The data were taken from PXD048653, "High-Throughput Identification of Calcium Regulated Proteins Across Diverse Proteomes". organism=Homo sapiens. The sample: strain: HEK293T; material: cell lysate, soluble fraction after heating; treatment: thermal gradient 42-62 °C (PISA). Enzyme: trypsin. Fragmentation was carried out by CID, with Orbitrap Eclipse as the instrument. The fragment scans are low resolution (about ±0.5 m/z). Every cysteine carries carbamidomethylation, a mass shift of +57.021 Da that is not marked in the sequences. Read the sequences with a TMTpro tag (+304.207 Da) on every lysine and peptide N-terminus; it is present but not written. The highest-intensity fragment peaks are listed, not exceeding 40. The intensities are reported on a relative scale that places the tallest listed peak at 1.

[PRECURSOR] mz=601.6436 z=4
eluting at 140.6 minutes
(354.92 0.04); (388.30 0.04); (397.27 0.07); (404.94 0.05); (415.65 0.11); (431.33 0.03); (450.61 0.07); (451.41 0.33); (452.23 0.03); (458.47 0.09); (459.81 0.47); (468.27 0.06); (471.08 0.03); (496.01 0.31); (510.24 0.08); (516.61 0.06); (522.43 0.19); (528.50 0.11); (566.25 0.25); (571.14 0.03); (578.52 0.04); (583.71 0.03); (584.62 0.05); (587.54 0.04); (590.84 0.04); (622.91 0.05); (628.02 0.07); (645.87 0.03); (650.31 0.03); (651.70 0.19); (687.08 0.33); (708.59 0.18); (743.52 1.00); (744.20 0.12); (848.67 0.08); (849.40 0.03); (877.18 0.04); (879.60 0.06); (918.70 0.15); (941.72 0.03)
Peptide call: AKPLLLQLPIGEAK 0.99
Formula: C94[13C]21H198N20[15N]6O27
Theoretical neutral mass: 2402.5446 Da
Precursor error: +0.3 ppm
Share of listed intensity explained: 63%
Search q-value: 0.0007
Source protein: Ribosome-releasing factor 2, mitochondrial (GFM2, Q969S9)
Residues: 217-230
Fragment assignments: 451.41 (y1) | 522.43 (y2) | 651.70 (y3) | 708.59 (y4) | 354.92 (y4++) | 918.70 (y6) | 459.81 (y6++) | 516.61 (y7++) | 404.94 (b2++) | 687.08 (b7++) | 743.52 (b8++) | 848.67 (b10++) | 877.18 (b11++) | 941.72 (b12++) | 452.23 (y1 isotope)